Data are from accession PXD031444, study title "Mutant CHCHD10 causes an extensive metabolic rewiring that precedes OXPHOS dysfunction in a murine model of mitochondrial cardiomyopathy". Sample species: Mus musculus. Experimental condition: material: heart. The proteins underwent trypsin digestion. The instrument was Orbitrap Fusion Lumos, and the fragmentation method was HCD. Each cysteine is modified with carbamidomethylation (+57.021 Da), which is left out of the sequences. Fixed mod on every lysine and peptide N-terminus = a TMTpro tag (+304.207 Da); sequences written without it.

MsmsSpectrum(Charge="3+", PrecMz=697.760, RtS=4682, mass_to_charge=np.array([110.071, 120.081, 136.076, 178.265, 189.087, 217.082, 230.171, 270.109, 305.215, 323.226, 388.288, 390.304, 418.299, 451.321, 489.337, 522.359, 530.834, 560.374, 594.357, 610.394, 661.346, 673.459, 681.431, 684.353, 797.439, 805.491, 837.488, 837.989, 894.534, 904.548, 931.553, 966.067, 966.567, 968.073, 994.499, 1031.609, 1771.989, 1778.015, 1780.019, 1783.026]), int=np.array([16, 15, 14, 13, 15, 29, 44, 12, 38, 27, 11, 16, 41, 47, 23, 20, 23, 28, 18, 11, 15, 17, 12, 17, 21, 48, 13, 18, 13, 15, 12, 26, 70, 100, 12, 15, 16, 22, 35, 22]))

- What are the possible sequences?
  LAALTAADRVPWAK
Conf.: almost certain, 99%
Not ruled out: none found

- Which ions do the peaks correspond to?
  451.321 = y1 | 522.359 = y2 | 805.491 = y4 | 530.834 = y6++ | 837.488 = y13++ | 418.299 = b1 | 489.337 = b2 | 560.374 = b3 | 673.459 = b4 | 1031.609 = b8 | 594.357 = b9++ | 390.304 = a1 | 305.215 = intact tag | 837.989 = y13++ M+1

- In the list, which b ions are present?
  b1, b2, b3, b4, b8 and b9.

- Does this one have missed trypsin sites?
  1 in total, after R9.

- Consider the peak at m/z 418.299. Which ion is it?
  Assignment for m/z 418.299: b1, i.e. the first residue (L), charge 1+.